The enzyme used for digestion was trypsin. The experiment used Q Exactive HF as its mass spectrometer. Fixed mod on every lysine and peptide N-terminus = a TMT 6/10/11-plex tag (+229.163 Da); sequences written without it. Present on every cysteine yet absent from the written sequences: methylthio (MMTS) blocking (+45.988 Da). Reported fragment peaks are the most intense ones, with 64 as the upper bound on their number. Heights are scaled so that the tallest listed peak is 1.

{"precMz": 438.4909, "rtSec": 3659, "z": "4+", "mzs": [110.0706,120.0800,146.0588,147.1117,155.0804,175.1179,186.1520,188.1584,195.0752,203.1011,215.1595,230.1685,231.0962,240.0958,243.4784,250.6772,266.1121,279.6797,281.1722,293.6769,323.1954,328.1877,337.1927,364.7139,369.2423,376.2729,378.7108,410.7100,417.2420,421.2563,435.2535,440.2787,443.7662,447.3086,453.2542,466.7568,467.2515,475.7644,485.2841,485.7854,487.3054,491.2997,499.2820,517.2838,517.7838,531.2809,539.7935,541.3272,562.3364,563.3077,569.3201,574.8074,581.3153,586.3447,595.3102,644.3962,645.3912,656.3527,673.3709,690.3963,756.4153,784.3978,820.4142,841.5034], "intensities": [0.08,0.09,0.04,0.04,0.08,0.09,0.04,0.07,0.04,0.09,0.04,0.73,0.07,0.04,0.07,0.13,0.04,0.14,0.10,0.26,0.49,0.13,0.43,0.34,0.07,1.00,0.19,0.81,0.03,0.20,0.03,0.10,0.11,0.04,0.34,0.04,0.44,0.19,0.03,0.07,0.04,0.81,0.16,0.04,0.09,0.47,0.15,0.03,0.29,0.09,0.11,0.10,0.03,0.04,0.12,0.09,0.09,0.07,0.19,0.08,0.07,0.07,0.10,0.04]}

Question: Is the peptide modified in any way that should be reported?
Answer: Yes, the peptide is modified: oxidation on M5.

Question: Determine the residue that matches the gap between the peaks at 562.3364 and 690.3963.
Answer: A gap of 128.0599 fits glutamine (Q), residue mass 128.0586.

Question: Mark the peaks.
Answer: 376.2729 y1 | 491.2997 y2 | 562.3364 y3 | 690.3963 y4 | 539.7935 y7²⁺ | 586.3447 b3 | 293.6769 b3²⁺ | 337.1927 b4²⁺ | 820.4142 b5 | 410.7100 b5²⁺ | 467.2515 b6²⁺ | 531.2809 b7²⁺ | 595.3102 b8²⁺ | 440.2787 b2-NH3 | 569.3201 b3-NH3 | 656.3527 b4-NH3 | 328.1877 b4-H2O²⁺ | 756.4153 b5-CH4SO | 230.1685 intact tag

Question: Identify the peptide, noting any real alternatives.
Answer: RAESM(ox)LQQADK, confident

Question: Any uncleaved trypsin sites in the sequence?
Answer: It contains 1, located after R1.

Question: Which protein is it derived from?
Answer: Plastin-3 (Pls3, Q99K51, Mus musculus), residues 336 to 346; it is shared, with other genes numbering 1.

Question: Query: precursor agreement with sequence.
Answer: By calculation the m/z is 438.4935, which means an error of -5.9 ppm.

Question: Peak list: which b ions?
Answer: b3, b4, b5, b6, b7 and b8.